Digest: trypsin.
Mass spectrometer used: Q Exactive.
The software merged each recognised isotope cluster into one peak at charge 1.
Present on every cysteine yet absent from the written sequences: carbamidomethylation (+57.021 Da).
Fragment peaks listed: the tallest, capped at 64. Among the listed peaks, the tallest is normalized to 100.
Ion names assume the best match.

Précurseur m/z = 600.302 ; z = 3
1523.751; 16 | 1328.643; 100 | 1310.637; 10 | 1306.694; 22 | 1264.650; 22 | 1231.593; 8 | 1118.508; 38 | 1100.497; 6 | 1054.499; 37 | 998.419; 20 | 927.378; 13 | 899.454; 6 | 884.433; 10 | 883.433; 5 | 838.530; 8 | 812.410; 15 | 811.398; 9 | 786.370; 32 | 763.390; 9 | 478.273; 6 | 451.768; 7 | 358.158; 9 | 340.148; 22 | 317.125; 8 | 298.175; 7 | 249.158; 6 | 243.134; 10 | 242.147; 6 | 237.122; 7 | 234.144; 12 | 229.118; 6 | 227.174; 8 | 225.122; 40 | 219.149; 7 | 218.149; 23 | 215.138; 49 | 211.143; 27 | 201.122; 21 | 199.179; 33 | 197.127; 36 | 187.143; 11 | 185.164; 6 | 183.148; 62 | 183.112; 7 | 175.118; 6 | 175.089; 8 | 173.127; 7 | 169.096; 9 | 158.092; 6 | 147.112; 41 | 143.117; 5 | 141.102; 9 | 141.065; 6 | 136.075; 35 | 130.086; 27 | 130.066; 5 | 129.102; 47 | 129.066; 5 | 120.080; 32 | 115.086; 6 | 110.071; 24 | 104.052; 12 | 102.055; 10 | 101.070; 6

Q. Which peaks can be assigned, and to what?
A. 147.112 is y1 | 218.149 is y2 | 1118.508 is y10 | 1231.593 is y11 | 1328.643 is y12 | 243.134 is b2 | 358.158 is b3 | 129.102 is y1-H2O | 130.086 is y1-NH3 | 201.122 is y2-NH3 | 1100.497 is y10-H2O | 1264.650 is y12-CH4SO | 1310.637 is y12-H2O | 225.122 is b2-H2O | 340.148 is b3-H2O | 102.055 is a1 | 215.138 is a2 | 183.148 is internal-LP-CO | 211.143 is internal-LP | 229.118 is internal-LD | 298.175 is internal-PLS | 104.052 is immonium M | 110.071 is immonium H

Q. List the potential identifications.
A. ELDLPLSM(+15.99)TEHDALAK (prob. 99%)

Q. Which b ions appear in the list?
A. b2 and b3.